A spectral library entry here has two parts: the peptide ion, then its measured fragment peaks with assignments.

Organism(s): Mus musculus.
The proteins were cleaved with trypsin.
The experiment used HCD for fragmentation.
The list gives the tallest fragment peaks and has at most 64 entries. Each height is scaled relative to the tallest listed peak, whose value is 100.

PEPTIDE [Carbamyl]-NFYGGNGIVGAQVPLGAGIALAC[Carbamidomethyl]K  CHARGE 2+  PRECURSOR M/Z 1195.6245
110.072  12
120.081  4 "immonium F"
126.092  7
129.102  6 "y1-H2O"
136.076  14 "immonium Y"
144.102  6
154.123  17
158.056  8 "b1"
170.118  8
171.149  13
181.098  3
257.124  3 "int(GAQ)"
292.129  9
300.181  6
305.125  21 "b2"
307.144  22 "y2"
321.218  6
339.228  20
354.178  8
357.238  6
378.181  14 "y3"
379.260  6
449.177  6
451.161  3 "b3-NH3"
468.188  10 "b3"
491.265  11 "y4"
509.308  6 "int(PLGAGI)"
517.240  7
525.210  7 "b4"
549.231  6
551.256  10
562.302  17 "y5"
580.347  9
664.346  7
675.386  3 "y6"
681.338  3
693.432  7
710.288  3
732.411  14 "y7"
736.268  16 "b7-NH3"
753.297  41 "b7"
758.414  4
764.467  3
779.369  10
821.361  3
849.357  4 "b8-NH3"
860.362  7
860.466  15 "y9"
866.381  4 "b8"
878.438  9
932.481  7
973.442  9
1045.564  12
1070.605  100 "y11"
1102.483  4
1120.567  4
1169.674  13 "y12"
1201.688  10
1230.586  9
1297.728  7 "y13"
1413.742  4
1425.790  28 "y15"
1524.860  18 "y16"
1730.800  9
Estimated confidence: fairly high, 90%

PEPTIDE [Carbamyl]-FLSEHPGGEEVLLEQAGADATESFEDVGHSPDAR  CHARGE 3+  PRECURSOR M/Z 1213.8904
110.072  36 "immonium H"
120.081  5 "immonium F"
126.092  21
144.102  13
154.123  15
171.149  25
175.119  18 "y1"
191.082  15 "b1"
215.139  9 "int(LE-CO)"
243.134  9 "int(LE)"
246.156  100 "y2"
304.166  20 "b2"
314.196  10
327.228  6
341.244  5
371.193  11 "int(LEQ)"
373.188  13 "b3-H2O"
419.713  13 "y8++"
458.236  46 "y4"
502.231  10 "b4-H2O"
545.269  44 "y5"
551.257  5
613.280  13 "b11++"
614.294  11
628.343  35
657.299  31 "b5"
664.340  11
669.821  12 "b12++"
682.328  26 "y6"
739.349  55 "y7"
779.372  10
809.363  6 "y15++"
828.458  14
838.418  45 "y8"
890.429  11 "b16++"
932.483  6
953.446  20 "y9"
966.927  5
1014.563  6
1015.568  8
1082.484  24 "y10"
1126.482  22 "b10"
1182.536  5
1208.547  11
1225.552  51 "b11"
1229.559  18 "y11"
1295.629  10
1316.593  33 "y12"
1321.612  6
1338.634  54 "b12"
1445.618  17 "y13"
1451.712  25 "b13"
1483.180  5 "y29-H2O++"
1483.680  11 "y29-NH3++"
1492.186  20 "y29++"
1546.668  21 "y14"
1563.730  9
1580.755  24 "b14"
1617.714  20 "y15"
1709.814  5
1732.744  17 "y16"
1860.797  21 "y18"
1931.833  10 "y19"
1954.939  16
Estimated confidence: fairly high, 85%